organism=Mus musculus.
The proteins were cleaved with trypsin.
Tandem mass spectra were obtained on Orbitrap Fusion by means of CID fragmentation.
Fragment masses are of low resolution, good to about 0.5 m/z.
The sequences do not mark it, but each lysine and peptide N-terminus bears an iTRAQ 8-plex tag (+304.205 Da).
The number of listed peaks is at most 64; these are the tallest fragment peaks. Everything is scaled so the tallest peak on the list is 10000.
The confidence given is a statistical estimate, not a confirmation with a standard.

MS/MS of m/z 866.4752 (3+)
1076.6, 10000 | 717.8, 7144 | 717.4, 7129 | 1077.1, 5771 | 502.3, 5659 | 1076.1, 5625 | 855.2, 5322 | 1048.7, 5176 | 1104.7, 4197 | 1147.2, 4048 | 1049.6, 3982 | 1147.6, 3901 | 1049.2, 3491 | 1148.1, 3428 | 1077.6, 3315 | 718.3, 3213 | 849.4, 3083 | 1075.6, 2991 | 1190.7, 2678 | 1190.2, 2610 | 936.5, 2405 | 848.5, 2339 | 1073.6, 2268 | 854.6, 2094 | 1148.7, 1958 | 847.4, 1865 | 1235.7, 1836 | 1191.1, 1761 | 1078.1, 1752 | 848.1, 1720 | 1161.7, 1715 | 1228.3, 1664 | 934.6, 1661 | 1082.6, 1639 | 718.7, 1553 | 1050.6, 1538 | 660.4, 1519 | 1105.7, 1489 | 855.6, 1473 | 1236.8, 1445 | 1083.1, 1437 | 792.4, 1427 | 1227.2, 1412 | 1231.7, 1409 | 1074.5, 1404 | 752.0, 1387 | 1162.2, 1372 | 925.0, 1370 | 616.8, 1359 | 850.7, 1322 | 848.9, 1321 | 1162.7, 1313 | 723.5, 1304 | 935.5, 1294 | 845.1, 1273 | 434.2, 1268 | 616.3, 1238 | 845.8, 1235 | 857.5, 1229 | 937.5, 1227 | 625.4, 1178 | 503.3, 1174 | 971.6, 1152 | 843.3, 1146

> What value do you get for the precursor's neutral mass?
Multiplying (m/z − 1.00728) by 3 gives a neutral mass of 2596.404 Da.

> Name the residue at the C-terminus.
The residue is arginine (R).

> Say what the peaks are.
  434.2 b1
  502.3 y4
  503.3 y4 iso1
  625.4 b9 2+
  934.6 y5
  936.5 b6
  937.5 b6 iso1
  1048.7 b14 2+
  1082.6 y17 2+
  1104.7 y7
  1105.7 y7 iso1
  1161.7 b16 2+
  1231.7 b9-H2O
  1235.7 y8
  1236.8 y8 iso1

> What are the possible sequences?
EANMEGIVTIMGLKPETR
Estimated probability: 0.99

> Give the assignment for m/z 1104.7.
m/z 1104.7, ion y7, the last 7 residues (GLKPETR), charge 1+.

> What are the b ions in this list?
b1, b6, b9, b14 and b16.

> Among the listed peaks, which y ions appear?
y4, y5, y7, y8 and y17.